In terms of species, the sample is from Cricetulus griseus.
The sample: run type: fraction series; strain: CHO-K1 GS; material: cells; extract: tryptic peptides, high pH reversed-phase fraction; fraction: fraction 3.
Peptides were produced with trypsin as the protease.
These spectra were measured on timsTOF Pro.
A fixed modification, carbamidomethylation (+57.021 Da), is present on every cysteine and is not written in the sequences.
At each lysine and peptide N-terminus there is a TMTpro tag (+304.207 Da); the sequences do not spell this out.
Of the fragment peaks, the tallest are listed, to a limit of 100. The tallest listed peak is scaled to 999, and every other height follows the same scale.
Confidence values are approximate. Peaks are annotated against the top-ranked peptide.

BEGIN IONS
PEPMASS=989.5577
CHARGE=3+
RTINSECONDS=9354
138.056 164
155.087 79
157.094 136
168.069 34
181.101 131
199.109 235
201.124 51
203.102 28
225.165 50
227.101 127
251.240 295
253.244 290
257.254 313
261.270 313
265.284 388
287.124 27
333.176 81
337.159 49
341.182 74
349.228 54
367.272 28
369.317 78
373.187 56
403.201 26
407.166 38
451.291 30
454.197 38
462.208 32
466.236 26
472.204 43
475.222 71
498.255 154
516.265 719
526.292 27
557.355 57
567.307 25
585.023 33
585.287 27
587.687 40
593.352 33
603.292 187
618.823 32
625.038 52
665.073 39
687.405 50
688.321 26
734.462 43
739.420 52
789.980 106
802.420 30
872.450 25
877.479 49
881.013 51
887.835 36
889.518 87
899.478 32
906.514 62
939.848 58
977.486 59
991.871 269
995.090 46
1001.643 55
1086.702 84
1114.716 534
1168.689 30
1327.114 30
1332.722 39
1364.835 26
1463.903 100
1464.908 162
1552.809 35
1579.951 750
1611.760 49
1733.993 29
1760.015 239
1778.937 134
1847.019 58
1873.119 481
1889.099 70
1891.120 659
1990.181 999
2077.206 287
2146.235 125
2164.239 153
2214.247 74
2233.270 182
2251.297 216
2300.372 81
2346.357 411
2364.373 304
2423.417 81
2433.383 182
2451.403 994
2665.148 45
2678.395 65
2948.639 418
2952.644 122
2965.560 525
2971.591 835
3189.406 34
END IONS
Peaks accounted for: 1990.181 [b13], 2451.403 [b18], 1579.951 [b9], 516.265 [y5], 1891.120 [b12], 1114.716 [b4], 1873.119 [b12-H2O], 2346.357 [b17-H2O], 2364.373 [b17], 2077.206 [b14], 1760.015 [b11-H2O], 199.109 [int(PT)], 2251.297 [b16], 603.292 [y6], 2233.270 [b16-H2O], 2433.383 [b18-H2O], 1464.908 [b8], 498.255 [y5-H2O], 2164.239 [b15], 227.101 [int(PE)], 2146.235 [b15-H2O], 889.518 [b11++], 2423.417 [a18], 977.486 [y10], 1001.643 [b3], 881.013 [b11-NH3++], 201.124 [int(SL)], 585.287 [y6-H2O], 872.450 [y9-H2O]
Proposed peptide: KYTLPPGVDPTLVSSSLSPEGTL (prob. 99%)
Formula: C122[13C]14H222N26[15N]4O42
Precursor mass error: +0.1 ppm
Bonds covered: 12 of 22
Cleavage: one end was not made by the enzyme
Residues the ladder does not order: K1-T3, P5-V8, P10-T11, P19-L23